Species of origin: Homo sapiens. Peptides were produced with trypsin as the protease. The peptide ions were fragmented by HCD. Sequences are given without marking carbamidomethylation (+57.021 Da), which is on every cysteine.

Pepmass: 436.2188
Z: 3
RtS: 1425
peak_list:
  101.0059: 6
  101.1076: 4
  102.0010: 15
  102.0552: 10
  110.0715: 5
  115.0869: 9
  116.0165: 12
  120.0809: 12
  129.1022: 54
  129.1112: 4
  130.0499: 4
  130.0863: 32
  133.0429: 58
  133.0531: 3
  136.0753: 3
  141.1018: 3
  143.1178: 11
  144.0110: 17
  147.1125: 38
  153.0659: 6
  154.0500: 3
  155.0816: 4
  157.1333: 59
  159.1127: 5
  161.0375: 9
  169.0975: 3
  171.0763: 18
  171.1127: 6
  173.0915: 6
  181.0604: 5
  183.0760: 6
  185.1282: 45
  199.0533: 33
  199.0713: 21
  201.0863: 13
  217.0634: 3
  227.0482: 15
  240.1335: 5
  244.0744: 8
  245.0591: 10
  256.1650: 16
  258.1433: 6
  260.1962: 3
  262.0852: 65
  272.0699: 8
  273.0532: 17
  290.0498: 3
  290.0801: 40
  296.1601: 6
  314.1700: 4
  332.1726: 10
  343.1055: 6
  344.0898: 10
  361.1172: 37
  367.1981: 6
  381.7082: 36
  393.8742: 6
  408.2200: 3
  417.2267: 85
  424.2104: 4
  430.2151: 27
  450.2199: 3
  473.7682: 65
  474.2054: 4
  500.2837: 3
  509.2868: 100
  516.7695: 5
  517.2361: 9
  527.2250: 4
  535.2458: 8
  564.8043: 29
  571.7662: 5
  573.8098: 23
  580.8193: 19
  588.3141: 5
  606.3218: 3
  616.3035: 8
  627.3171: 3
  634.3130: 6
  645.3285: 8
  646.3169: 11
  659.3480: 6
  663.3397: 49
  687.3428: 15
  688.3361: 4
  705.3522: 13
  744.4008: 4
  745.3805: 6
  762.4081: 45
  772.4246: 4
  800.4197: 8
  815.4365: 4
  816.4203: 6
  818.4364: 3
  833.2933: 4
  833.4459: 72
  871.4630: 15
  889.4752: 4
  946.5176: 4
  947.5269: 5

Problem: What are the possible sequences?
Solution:
#1 CEALAVGRSSEK, 0.99

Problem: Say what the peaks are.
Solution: 101.1076 = imm(K); 102.0552 = imm(E); 129.1022 = y1-H2O; 130.0863 = y1-NH3; 133.0429 = a1; 143.1178 = int AV-CO; 147.1125 = y1; 157.1333 = int AL-CO; 171.1127 = int AV; 173.0915 = y3-H2O++; 183.0760 = int EA-H2O; 185.1282 = int AL; 201.0863 = int EA; 256.1650 = int ALA; 258.1433 = y2-H2O; 262.0852 = a2; 272.0699 = b2-H2O; 290.0801 = b2; 296.1601 = int EAL-H2O; 314.1700 = int EAL; 332.1726 = y6++; 343.1055 = b3-H2O; 361.1172 = b3; 381.7082 = y7++; 408.2200 = y8-H2O++; 417.2267 = y8++; 430.2151 = precursor-H2O+++; 450.2199 = y4; 473.7682 = y9++; 474.2054 = b4; 500.2837 = y10-H2O++; 509.2868 = y10++; 527.2250 = b5-H2O; 564.8043 = y11-H2O++; 571.7662 = b11-H2O++; 573.8098 = y11++; 588.3141 = y5-H2O; 606.3218 = y5; 645.3285 = y6-H2O; 646.3169 = y6-NH3; 663.3397 = y6; 744.4008 = y7-H2O; 745.3805 = y7-NH3; 762.4081 = y7; 815.4365 = y8-H2O; 816.4203 = y8-NH3; 833.4459 = y8